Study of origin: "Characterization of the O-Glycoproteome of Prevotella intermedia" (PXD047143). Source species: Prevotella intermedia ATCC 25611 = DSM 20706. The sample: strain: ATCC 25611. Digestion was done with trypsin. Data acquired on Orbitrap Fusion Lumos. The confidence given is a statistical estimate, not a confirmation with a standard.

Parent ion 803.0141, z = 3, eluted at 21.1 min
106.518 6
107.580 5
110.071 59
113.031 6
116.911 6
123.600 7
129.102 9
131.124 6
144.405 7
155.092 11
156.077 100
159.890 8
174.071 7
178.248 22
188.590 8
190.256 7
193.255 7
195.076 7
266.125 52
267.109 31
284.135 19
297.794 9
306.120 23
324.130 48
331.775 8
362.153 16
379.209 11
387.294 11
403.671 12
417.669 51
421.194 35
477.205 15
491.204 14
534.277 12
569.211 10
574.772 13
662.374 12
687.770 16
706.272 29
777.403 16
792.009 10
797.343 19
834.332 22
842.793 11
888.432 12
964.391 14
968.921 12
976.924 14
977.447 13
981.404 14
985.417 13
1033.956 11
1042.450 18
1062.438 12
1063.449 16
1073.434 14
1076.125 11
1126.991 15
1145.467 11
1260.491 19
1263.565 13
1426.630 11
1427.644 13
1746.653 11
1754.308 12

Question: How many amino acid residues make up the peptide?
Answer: Its length is 19 residues.

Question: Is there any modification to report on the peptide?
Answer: No, none.

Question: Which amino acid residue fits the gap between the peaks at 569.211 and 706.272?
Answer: Taking the difference yields 137.061, in agreement with histidine (H), residue mass 137.059.

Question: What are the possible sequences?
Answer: GEHMNHQFYDNEQDKIHQH, probability 99%

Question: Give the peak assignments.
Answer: y1 156.077, immonium H 110.071, y2-H2O 266.125, b7++ 417.669, b3 324.130, y3 421.194, y2-NH3 267.109, b6 706.272, b3-H2O 306.120, b7 834.332, parent-NH3+++ 797.343, y2 284.135, y16++ 1042.450, y6 777.403, y15++ 976.924, b8++ 491.204, b8 981.404, b16-NH3++ 985.417, y9++ 574.772, y11 isotope 1427.644, y10 1263.565, y7-NH3 888.432, y5 662.374, y4 534.277, y11 1426.630, internal-IHQ 379.209, b5 569.211

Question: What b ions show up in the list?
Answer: b3, b5, b6, b7 and b8.

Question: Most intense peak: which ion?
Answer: The ion at m/z 156.077 is y1, corresponding to the last residue (H), charge 1+.

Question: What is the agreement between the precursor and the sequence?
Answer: The calculated m/z equals 803.0138; accordingly, the error equals +0.4 ppm.

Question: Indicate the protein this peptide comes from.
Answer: Lipoprotein (CTI16_00190, A0A1P8JIE8), residues 120 to 138; it is shared, with other genes numbering 1.